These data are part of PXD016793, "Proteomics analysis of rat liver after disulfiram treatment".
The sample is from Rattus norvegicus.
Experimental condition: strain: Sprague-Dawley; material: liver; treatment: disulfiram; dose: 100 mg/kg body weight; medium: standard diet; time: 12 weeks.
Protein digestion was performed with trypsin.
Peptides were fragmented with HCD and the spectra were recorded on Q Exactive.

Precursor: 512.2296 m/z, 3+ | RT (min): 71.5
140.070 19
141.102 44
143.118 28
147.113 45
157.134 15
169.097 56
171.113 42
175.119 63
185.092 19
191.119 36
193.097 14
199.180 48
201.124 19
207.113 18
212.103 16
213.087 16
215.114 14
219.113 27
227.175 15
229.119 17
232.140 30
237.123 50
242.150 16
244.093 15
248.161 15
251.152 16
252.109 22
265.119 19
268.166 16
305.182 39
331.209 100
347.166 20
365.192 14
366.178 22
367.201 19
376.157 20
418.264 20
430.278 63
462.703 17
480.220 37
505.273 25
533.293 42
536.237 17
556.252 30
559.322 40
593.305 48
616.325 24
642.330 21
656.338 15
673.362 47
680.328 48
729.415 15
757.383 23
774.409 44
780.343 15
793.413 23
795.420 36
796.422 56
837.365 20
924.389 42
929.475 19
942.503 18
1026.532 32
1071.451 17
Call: GATYAFSGSHYW(+31.99)R
Conf.: weak, 40%
Alternative assignments: none of these (weak, 60%)
Observed mass: 1533.667 Da
Fragment annotation: 175.119 y1; 212.103 b3-H2O; 462.703 y7 2+; 536.237 y8 2+; 556.252 y3; 780.343 y5; 837.365 y6; 924.389 y7